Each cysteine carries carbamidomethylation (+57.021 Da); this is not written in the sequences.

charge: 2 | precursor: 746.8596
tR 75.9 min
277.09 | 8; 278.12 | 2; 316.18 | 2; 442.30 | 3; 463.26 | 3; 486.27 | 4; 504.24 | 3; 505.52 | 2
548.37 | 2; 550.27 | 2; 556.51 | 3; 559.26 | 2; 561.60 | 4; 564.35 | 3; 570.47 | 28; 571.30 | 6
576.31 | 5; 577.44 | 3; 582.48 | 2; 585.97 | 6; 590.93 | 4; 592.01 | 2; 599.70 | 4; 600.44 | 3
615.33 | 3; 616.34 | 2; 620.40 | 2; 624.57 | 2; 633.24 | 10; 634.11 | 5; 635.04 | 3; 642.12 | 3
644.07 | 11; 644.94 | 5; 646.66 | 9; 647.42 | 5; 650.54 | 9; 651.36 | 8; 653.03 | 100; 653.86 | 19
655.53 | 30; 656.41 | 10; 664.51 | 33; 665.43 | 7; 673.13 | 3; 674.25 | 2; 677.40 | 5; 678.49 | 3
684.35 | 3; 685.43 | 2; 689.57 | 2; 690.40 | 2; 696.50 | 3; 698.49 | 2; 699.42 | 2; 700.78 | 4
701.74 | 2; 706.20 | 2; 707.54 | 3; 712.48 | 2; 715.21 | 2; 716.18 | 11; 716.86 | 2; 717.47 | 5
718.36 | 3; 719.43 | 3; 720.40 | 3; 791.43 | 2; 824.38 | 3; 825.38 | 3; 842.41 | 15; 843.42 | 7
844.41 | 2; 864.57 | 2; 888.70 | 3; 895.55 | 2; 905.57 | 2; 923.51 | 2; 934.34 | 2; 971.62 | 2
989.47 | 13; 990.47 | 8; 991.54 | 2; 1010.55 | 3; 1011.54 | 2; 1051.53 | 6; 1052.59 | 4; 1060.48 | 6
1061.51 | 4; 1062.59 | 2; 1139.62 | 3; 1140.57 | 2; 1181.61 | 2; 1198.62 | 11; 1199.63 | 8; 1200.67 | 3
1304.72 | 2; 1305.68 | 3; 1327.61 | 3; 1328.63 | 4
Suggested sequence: TSPFAFTGNKFEF (secure)
Modifications: none
Formula: C72H97N15O20
Theoretical neutral mass: 1491.7034 Da
Precursor error: +0.8 ppm
Intensity explained: 54%
Order taken from the database: T1-S2, P3-F4, T7-G8
Peak assignments: 277.09 -> y2-18, 442.30 -> y3, 486.27 -> b5-18, 504.24 -> b5, 570.47 -> y4, 571.30 -> y4 M+1, 633.24 -> b6-18, 634.11 -> b6-18 M+1, 644.07 -> y11-18(2+), 651.36 -> b6, 653.03 -> y11(2+), 664.51 -> b12(2+), 684.35 -> y5, 791.43 -> b8-18, 824.38 -> y7-18, 842.41 -> y7, 843.42 -> y7 M+1, 989.47 -> y8, 990.47 -> y8 M+1, 1051.53 -> b10, 1052.59 -> b10 M+1, 1060.48 -> y9, 1061.51 -> y9 M+1, 1181.61 -> b11-17, 1198.62 -> b11, 1199.63 -> b11 M+1, 1304.72 -> y11, 1327.61 -> b12

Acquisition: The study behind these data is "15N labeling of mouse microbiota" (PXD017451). Protein digestion was performed with trypsin. Fragment spectra were generated by CID and measured on LTQ Orbitrap Elite. Fragment masses are of low resolution, good to about 0.5 m/z.